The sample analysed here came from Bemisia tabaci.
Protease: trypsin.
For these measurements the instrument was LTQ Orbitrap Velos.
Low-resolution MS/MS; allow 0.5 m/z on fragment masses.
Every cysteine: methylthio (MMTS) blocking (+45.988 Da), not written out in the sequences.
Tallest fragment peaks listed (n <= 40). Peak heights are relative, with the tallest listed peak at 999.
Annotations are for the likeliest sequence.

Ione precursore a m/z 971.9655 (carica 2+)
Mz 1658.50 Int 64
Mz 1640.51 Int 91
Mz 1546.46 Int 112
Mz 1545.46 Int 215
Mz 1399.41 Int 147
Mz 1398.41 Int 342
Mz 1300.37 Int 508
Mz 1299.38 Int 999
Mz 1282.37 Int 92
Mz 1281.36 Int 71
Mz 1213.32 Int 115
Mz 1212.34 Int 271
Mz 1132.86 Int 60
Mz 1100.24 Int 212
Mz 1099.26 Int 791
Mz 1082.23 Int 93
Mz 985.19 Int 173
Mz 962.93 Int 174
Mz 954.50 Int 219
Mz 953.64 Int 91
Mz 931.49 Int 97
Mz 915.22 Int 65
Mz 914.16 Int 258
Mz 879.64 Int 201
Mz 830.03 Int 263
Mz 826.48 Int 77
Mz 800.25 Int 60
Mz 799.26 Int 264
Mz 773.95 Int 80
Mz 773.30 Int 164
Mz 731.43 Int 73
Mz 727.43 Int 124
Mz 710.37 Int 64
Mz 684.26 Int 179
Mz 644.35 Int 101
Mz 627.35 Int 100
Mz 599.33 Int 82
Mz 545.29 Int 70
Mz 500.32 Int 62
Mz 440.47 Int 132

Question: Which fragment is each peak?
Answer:
y5+: 684.26
y6+ +D: 799.26
y7+ +D: 914.16
y8+ +A: 985.19
y9+ +N: 1099.26
y10+ +I: 1212.34
y11+ +S: 1299.38
y12+ +V: 1398.41
y13+ +F: 1545.46
y13++: 773.30
y14+ +L: 1658.50
y14++: 830.03
b5+: 545.29
b6+ +V: 644.35
b7+ +S: 731.43
b15+: 1640.51
y9-NH3+: 1082.23
y11-H2O+: 1281.36
y11-NH3+: 1282.37
b8-H2O+: 826.48
precursor-H2O++: 962.93
y6+ isotope: 800.25
y7+ isotope: 915.22
y9+ isotope: 1100.24
y10+ isotope: 1213.32
y11+ isotope: 1300.37
y12+ isotope: 1399.41
y13+ isotope: 1546.46

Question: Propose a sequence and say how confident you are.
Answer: GQVLFVSINADDEDHQR - very strong

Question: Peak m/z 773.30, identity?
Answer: m/z 773.30: y13++, the last 13 residues (FVSINADDEDHQR), charge 2+.